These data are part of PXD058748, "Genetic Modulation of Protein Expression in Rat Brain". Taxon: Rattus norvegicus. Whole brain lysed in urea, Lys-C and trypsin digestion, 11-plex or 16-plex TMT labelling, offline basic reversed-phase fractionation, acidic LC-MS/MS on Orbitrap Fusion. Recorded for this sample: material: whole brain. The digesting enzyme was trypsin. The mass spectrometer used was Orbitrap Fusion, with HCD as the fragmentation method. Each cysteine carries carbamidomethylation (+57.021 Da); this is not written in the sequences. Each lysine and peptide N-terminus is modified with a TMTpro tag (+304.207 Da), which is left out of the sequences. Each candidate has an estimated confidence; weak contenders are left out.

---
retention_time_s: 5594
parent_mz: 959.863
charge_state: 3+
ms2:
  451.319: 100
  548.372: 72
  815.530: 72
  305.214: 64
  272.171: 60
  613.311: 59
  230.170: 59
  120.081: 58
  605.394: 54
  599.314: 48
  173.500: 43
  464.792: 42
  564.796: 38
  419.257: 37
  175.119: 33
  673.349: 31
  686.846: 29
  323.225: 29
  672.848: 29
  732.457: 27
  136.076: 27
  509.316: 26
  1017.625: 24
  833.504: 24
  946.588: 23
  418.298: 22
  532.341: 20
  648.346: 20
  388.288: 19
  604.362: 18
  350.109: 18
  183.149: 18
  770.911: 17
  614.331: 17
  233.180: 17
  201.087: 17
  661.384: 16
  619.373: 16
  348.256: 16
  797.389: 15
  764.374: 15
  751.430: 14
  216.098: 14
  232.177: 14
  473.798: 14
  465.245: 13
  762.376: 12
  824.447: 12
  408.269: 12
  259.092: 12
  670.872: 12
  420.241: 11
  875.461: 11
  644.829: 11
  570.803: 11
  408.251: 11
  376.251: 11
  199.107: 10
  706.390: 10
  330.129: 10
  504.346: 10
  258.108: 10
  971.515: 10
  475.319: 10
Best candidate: NVTLTLAEEASQEAETAPLGPK
Match confidence: good, 90%
Elemental formula: C113[13C]14H211N27[15N]4O43
Bond coverage: 10 of 21
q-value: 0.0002
Observed mass: 2876.567 Da
Order taken from the database: V2-T3, E8-A17, P18-L19
Ions assigned: 305.214 = intact tag, 330.129 = int AEE, 408.269 = y5^2+, 419.257 = b1, 451.319 = y1, 548.372 = y2, 605.394 = y3, 619.373 = b3, 732.457 = b4, 815.530 = y5, 833.504 = b5, 946.588 = b6, 1017.625 = b7